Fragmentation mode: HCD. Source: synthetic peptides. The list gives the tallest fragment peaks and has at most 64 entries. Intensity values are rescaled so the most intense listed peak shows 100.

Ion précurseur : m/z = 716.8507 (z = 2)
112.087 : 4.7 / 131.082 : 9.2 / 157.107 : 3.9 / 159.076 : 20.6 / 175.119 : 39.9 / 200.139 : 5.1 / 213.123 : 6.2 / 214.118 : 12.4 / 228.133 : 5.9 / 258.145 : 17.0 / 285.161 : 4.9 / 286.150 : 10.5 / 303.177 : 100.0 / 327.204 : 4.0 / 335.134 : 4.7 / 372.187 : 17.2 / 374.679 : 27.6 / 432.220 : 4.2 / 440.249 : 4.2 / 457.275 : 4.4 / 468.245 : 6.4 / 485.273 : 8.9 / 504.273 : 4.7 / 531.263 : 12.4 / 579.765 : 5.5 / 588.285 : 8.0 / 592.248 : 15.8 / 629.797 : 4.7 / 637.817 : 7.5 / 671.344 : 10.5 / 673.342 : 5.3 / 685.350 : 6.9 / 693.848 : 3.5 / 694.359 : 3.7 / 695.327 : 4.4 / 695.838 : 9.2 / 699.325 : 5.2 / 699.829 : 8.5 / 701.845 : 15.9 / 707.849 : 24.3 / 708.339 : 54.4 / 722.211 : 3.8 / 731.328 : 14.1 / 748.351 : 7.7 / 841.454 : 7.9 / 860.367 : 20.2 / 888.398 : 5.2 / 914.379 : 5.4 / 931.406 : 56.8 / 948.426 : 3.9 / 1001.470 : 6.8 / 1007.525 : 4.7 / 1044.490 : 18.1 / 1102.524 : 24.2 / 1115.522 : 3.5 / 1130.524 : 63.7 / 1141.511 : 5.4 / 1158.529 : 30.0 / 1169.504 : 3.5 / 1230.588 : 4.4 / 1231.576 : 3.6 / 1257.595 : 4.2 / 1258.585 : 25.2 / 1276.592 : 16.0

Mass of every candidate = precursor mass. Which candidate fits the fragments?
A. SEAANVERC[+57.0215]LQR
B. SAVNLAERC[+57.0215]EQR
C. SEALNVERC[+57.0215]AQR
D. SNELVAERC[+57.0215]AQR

B, which is SAVNLAERC[+57.0215]EQR. For the b and y ions, the match counts are 6 for A, 18 for B, 6 for C and 6 for D.

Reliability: near certain, 99%
Marked peaks: 112.087 is Imm-R-17 | 131.082 is a2 | 157.107 is y1-18 | 159.076 is b2 | 175.119 is y1 | 200.139 is internal NL-28 | 214.118 is internal VN | 228.133 is internal NL | 258.145 is b3 | 286.150 is y2-17 | 303.177 is y2 | 327.204 is internal VNL | 372.187 is b4 | 432.220 is y3 | 457.275 is a5 | 468.245 is b5-17 | 485.273 is b5 | 531.263 is y8^2 | 579.765 is y9-17^2 | 588.285 is y9^2 | 592.248 is y4 | 629.797 is b11^2 | 637.817 is y10^2 | 685.350 is b7 | 707.849 is precursor-18^2 | 708.339 is precursor-17^2 | 731.328 is y5-17 | 748.351 is y5 | 841.454 is b8 | 860.367 is y6-17 | 931.406 is y7-17 | 948.426 is y7 | 1044.490 is y8-17 | 1102.524 is a10 | 1130.524 is b10 | 1158.529 is y9-17 | 1230.588 is a11 | 1257.595 is y10-17 | 1258.585 is b11